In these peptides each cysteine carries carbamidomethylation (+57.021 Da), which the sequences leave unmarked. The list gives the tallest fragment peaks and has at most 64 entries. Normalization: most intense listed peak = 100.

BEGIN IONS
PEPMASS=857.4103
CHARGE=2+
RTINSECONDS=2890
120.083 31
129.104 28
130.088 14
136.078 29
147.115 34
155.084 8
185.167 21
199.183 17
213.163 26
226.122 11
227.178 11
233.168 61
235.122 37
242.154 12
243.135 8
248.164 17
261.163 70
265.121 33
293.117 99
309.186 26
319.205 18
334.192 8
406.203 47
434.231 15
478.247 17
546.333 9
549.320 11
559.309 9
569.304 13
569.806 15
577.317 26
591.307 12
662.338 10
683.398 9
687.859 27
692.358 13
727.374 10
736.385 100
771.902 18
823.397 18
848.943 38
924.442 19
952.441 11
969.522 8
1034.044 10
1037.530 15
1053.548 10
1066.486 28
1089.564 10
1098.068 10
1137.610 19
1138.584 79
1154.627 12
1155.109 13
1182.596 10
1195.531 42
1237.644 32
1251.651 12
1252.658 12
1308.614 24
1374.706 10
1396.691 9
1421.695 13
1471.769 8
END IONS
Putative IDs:
* YELLENEMTSEEVK: 99%
Molecular formula: C73H116N16O29S
Precursor mass error: +14.3 ppm
Bonds covered: 9 of 13
Taxon: Carnobacterium divergens
Observed mass: 1712.806 Da
Order not shown by the fragments: Y1-E2, S10-V13
Fragment assignments: 129.104 = y1-H2O, 130.088 = y1-NH3, 136.078 = imm. Y, 147.115 = y1, 265.121 = a2, 293.117 = b2, 406.203 = b3, 591.307 = y5, 692.358 = y6, 823.397 = y7, 952.441 = y8, 1066.486 = y9, 1195.531 = y10, 1308.614 = y11, 1421.695 = y12
Further peaks fit a co-eluting peptide: ATAPHVTLFDEVDATK, 2+, precursor 857.95. Ions: 248.164 = y2, 434.231 = y4, 478.247 = b5, 577.317 = b6, 924.442 = y8, 1037.530 = y9, 1053.548 = b10, 1138.584 = y10, 1182.596 = b11, 1237.644 = y11, 1374.706 = y12, 1396.691 = b13, 1471.769 = y13

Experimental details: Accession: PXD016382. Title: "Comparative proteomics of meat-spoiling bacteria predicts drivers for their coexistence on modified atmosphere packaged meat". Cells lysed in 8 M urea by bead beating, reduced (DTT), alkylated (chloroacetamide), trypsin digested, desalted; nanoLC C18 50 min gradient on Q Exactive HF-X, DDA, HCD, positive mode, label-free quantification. Sample details: material: bacterial cells; medium: meat simulation medium; time: exponential growth phase. The proteins underwent trypsin digestion. Fragmentation was carried out by HCD, with Q Exactive HF-X as the instrument.